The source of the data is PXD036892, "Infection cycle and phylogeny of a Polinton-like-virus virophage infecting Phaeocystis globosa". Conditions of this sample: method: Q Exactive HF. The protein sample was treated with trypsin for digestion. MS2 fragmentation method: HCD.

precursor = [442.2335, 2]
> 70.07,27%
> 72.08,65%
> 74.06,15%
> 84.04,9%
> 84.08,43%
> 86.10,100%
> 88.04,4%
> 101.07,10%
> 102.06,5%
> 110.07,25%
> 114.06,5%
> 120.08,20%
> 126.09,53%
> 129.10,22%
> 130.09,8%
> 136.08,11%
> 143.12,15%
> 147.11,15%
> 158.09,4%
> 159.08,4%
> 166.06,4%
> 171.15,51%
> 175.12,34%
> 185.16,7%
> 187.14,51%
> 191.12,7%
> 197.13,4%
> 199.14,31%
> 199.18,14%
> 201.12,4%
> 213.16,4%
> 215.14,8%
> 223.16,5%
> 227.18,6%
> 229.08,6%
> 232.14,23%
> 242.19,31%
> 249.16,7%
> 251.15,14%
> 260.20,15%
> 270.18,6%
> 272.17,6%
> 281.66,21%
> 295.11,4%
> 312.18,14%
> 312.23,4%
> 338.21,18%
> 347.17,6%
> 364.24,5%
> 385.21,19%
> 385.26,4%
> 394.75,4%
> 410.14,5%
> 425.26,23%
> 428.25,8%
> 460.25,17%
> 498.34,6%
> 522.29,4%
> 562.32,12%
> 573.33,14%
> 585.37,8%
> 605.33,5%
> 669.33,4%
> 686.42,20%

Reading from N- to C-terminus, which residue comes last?
Residue: lysine (K).

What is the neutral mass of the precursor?
The calculation (m/z − 1.00728) × 2 returns 882.452 Da.

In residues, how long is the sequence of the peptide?
The peptide is 7 residues long.

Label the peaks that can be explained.
86.10 (imm L/I) | 187.14 (a2) | 84.08 (imm K-NH3) | 242.19 (y2-H2O) | 129.10 (y1-H2O) | 120.08 (imm F) | 147.11 (y1) | 74.06 (a1) | 260.20 (y2) | 215.14 (b2) | 130.09 (y1-NH3) | 410.14 (internal M[+15.9949]FD) | 605.33 (y5-CH4SO) | 669.33 (y5) | 88.04 (imm D) | 197.13 (b2-H2O) | 522.29 (y4)

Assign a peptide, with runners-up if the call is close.
TLM[+15.9949]FDLK, 0.99

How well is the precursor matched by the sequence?
That is an error of +0.4 ppm, since the calculated m/z is 442.2333.

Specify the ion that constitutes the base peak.
It is imm L/I at m/z 86.10: the immonium ion of leucine or isoleucine.

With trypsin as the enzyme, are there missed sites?
None present.